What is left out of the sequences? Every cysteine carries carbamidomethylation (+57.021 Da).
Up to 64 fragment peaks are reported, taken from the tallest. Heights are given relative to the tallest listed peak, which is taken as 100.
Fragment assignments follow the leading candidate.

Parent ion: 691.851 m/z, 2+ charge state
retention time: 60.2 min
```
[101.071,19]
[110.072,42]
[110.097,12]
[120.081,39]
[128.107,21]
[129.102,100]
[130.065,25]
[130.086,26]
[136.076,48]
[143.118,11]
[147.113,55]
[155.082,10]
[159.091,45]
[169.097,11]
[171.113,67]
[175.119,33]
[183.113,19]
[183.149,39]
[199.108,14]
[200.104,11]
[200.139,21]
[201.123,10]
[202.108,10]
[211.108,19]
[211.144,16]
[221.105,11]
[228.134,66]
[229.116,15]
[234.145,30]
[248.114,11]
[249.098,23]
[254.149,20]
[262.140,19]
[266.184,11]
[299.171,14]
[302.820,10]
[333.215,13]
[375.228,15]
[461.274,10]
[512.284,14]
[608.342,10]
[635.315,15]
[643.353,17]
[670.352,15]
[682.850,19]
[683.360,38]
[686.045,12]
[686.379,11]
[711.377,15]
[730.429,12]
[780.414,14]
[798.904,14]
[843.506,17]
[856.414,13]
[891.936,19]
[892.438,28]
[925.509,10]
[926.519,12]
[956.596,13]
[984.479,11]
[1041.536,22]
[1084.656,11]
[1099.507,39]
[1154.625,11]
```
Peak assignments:
m/z 147.113: y1+
m/z 234.145: y2+
m/z 333.215: y3+
m/z 461.274: y4+
m/z 608.342: y5+
m/z 984.479: y8+
m/z 1099.507: y9+
m/z 129.102: y1-H2O+
m/z 130.086: y1-NH3+
m/z 266.184: b2-H2O+
m/z 128.107: a1+
m/z 682.850: p-H2O++
m/z 101.071: imm(Q)
m/z 120.081: imm(F)
Top hit: (ac)-LKDDNFFQVSK
Posterior probability: 80%
Next best: LK(ac)DDNFFQVSK (10%)
These differ only in where the modification sits.
From protein: Riboflavin kinase (Rfk, Q8CFV9) | Position in protein: 138-148 | Observed mass: 1381.687 Da

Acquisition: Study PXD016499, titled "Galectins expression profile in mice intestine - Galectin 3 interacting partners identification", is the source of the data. Organism(s): Mus musculus. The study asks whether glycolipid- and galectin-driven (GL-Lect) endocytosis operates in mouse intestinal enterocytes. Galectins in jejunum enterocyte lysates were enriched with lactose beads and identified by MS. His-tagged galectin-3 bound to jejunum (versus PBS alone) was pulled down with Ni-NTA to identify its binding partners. Conditions of this sample: strain: C57BL/6; material: jejunum enterocytes. The proteins underwent trypsin digestion. The experiment used HCD for fragmentation.